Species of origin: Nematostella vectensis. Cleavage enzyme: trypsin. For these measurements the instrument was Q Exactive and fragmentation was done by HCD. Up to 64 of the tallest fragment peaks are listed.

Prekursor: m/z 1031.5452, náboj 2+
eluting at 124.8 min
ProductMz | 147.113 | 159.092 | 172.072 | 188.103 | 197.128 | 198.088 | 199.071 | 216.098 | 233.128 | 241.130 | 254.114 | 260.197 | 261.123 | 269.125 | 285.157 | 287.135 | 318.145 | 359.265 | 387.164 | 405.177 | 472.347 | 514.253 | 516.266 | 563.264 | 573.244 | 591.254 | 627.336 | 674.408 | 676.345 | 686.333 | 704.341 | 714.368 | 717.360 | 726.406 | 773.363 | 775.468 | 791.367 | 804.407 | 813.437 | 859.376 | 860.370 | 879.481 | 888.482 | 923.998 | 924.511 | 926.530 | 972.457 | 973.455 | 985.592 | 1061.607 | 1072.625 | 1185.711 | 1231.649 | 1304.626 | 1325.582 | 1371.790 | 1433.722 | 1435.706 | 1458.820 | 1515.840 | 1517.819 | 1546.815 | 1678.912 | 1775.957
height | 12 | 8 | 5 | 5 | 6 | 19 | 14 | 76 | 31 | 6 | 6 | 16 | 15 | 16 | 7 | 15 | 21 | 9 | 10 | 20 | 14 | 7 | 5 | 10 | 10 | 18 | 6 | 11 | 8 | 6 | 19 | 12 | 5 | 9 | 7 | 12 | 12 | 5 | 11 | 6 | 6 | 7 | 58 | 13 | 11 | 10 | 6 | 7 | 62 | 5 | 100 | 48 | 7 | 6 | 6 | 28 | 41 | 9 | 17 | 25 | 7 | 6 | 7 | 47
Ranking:
1. NTAPYGSWISPITSDLVIK (confident)
PTMs: none; Monoisotopic mass: 2061.0783 Da; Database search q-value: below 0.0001; Source protein: Peptidase S9 prolyl oligopeptidase catalytic domain-containing protein (NEMVEDRAFT_v1g163628, A7RWV1); Taxon: Nematostella vectensis; Neutral mass: 2061.076 Da; Order taken from the database: N1-T2, P11-T13, S14-D15
Fragment assignments: 1072.625 -> y10, 216.098 -> b2, 985.592 -> y9, 888.482 -> y16++, 1185.711 -> y11, 1775.957 -> y16, 233.128 -> internal-PY-CO, 1371.790 -> y12, 1515.840 -> y14, 318.145 -> internal-PYG, 405.177 -> internal-PYGS, 704.341 -> internal-PYGSWI, 198.088 -> b2-H2O, 591.254 -> internal-PYGSW, 1458.820 -> y13, 260.197 -> y2, 269.125 -> b3-H2O, 261.123 -> internal-PY, 287.135 -> b3, 472.347 -> y4, 199.071 -> b2-NH3, 923.998 -> y17++, 147.113 -> y1, 674.408 -> y6, 359.265 -> y3, 159.092 -> W immonium, 514.253 -> internal-PITSD, 879.481 -> y16-H2O++, 1678.912 -> y15, 859.376 -> b8-H2O, 627.336 -> internal-PITSDL, 972.457 -> b9-H2O, 188.103 -> a2